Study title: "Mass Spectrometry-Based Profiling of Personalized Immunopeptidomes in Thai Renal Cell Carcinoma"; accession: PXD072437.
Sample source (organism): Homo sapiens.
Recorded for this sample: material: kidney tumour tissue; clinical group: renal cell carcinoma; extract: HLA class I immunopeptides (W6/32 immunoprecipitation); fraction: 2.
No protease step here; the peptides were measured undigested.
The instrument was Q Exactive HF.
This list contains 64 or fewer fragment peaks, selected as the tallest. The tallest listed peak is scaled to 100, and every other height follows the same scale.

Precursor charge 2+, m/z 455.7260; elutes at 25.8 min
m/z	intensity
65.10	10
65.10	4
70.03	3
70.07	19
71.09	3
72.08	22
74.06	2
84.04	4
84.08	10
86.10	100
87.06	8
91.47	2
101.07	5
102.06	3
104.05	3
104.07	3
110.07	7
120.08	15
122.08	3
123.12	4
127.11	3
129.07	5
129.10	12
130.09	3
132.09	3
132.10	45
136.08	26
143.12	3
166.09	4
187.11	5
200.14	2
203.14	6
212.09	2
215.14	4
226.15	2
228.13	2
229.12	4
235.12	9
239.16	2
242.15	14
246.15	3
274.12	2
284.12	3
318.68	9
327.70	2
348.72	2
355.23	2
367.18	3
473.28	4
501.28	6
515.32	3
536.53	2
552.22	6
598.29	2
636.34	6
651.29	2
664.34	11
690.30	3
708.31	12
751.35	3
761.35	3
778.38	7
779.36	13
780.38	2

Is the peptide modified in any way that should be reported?
No modification to report.

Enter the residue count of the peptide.
9 residues in total.

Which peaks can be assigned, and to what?
132.10 -> y1 +L, 203.14 -> y2 +A, 235.12 -> b2 +HP, 552.22 -> b5 +GEM, 651.29 -> b6 +V, 708.31 -> b7 +G, 242.15 -> y3-H2O, 690.30 -> b7-H2O, 101.07 -> internal GA-CO, 129.07 -> internal GA, 228.13 -> internal VGA, 284.12 -> internal PGE, 70.07 -> Imm-P, 72.08 -> Imm-V, 84.04 -> Imm-E-H2O, 86.10 -> Imm-L/I, 102.06 -> Imm-E, 104.05 -> Imm-M, 110.07 -> Imm-H

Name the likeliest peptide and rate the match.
{"HPGEMVGAL": "98%"}